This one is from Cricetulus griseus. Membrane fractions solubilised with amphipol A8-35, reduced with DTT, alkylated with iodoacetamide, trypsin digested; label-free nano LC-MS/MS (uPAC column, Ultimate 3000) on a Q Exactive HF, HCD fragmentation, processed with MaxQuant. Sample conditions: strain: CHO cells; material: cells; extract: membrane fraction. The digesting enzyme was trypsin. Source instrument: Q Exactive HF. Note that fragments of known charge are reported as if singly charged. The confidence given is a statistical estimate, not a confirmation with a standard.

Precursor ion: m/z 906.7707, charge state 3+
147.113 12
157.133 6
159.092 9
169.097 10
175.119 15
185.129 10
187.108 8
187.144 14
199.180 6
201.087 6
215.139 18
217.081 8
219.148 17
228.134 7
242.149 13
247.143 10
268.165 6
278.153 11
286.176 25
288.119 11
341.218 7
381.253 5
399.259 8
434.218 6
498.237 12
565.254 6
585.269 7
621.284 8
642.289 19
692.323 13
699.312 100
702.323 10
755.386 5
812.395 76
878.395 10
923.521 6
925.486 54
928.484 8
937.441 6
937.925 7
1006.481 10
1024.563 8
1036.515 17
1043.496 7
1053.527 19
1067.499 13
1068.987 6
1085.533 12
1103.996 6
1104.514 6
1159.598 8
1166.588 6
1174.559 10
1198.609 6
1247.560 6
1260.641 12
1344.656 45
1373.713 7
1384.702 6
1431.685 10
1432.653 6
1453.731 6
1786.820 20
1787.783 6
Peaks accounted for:
147.113: y1 +K
278.153: y2 +M
498.237: y4 +GY
585.269: y5 +S
642.289: y6 +G
699.312: y7 +G
812.395: y8 +L
925.486: y9 +I
1053.527: y10 +Q
1453.731: y14
247.143: b2 +VF
621.284: b6
692.323: b7 +A
878.395: b8 +W
1036.515: y10-NH3
219.148: a2
157.133: int AL-CO
169.097: int VS-H2O
185.129: int AL
187.108: int VS
201.087: int EA
217.081: int SE
228.134: int LGG
242.149: int LQ
288.119: int SEA
341.218: int ILGG
159.092: immonium W
Call: VFSSEAAWQC(+57.02)VSEALQILGGSGYMK [0.99]
Modified residues: carbamidomethylation on C10
Elemental formula: C120H184N30O38S2
Intensity explained: 57%
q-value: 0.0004
Measured neutral mass: 2717.290 Da
Order taken from the database: V1-F2, S3-A6, Q9-V11, S12-L15, G22-Y23